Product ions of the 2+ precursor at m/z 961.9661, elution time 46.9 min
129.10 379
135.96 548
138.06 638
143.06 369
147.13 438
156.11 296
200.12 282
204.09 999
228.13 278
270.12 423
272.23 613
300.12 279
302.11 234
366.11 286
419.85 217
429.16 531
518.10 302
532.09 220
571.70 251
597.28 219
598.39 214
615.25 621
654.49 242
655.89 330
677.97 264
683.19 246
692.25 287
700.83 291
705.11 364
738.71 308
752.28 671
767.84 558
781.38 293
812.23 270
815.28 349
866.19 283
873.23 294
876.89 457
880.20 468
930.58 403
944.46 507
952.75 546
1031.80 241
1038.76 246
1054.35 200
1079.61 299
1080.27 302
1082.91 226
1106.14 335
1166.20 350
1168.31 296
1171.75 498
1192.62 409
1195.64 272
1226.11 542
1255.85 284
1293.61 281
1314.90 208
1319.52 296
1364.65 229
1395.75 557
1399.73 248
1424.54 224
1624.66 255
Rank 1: WLEADLDEAKPANTVNH, high
PTMs: none
Monoisotopic mass: 1921.9170 Da
Error: +0.3 ppm
Bond coverage: 7 of 16
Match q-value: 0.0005
Neutral mass: 1921.918 Da
Ion assignments:
129.10 379 ?
135.96 548 ?
138.06 638 y1-H2O+
143.06 369 ?
147.13 438 ?
156.11 296 y1+
200.12 282 ?
204.09 999 ?
228.13 278 ?
270.12 423 y2+
272.23 613 a2+
300.12 279 b2+
302.11 234 ?
366.11 286 ?
419.85 217 ?
429.16 531 b3+
518.10 302 ?
532.09 220 ?
571.70 251 ?
597.28 219 b5-H2O+
598.39 214 ?
615.25 621 b5+
654.49 242 ?
655.89 330 ?
677.97 264 ?
683.19 246 ?
692.25 287 ?
700.83 291 ?
705.11 364 ?
738.71 308 ?
752.28 671 y7+
767.84 558 ?
781.38 293 ?
812.23 270 y15++
815.28 349 ?
866.19 283 ?
873.23 294 ?
876.89 457 ?
880.20 468 ?
930.58 403 ?
944.46 507 ?
952.75 546 parent-H2O++
1031.80 241 ?
1038.76 246 ?
1054.35 200 ?
1079.61 299 ?
1080.27 302 ?
1082.91 226 ?
1106.14 335 ?
1166.20 350 ?
1168.31 296 ?
1171.75 498 ?
1192.62 409 ?
1195.64 272 y11+
1226.11 542 ?
1255.85 284 ?
1293.61 281 ?
1314.90 208 ?
1319.52 296 ?
1364.65 229 ?
1395.75 557 ?
1399.73 248 ?
1424.54 224 ?
1624.66 255 ?

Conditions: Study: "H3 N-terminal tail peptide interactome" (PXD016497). Biological source: Xenopus laevis. Experimental condition: material: egg extract; extract: biotinylated H3.3 N-terminal tail peptide pull-down, streptavidin beads. Peptides were generated by digestion with trypsin. Instrument and fragmentation method: Orbitrap Fusion, HCD. Fragments were measured at unit resolution, so match them within 0.5 m/z.